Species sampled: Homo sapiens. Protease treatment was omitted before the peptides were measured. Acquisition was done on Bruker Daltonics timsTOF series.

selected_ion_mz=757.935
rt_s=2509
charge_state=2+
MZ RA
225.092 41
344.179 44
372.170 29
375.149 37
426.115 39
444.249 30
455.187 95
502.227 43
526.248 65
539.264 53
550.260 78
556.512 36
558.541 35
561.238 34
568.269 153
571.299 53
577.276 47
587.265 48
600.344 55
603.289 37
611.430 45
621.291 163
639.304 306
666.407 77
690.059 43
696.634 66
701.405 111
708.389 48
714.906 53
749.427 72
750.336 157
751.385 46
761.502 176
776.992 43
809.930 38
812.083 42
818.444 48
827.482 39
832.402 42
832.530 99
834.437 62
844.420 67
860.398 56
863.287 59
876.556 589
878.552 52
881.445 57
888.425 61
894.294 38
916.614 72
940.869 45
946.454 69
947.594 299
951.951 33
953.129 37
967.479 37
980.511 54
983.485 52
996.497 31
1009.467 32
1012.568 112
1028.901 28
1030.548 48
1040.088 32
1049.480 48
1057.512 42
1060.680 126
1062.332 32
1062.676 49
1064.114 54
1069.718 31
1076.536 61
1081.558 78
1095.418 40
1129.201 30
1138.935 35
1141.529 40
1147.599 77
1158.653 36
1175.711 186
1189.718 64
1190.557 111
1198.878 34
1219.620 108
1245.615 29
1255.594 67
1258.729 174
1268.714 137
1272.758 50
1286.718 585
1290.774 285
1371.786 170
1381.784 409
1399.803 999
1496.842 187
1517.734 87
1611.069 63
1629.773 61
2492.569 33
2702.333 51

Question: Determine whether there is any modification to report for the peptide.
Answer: None.

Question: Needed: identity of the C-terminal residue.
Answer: Proline, written P.

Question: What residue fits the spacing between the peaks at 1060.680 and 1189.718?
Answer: The interval measures 129.038 and matches glutamate (E), residue mass 129.043.

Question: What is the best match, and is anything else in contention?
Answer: SHTELAPLRAPLIP [secure]

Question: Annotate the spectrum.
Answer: 225.09: b2 | 344.18: int. TEL | 455.19: b4 | 550.26: b5-H2O | 568.27: b5 | 621.29: b6-H2O | 639.30: b6 | 666.41: y6 | 749.43: p-NH3^2 | 876.56: y8 | 947.59: y9 | 1060.68: y10 | 1189.72: y11 | 1258.73: a12 | 1268.71: b12-H2O | 1272.76: y12-H2O | 1286.72: b12 | 1290.77: y12 | 1371.79: a13 | 1381.78: b13-H2O | 1399.80: b13

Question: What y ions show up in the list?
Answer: y6, y8, y9, y10, y11 and y12.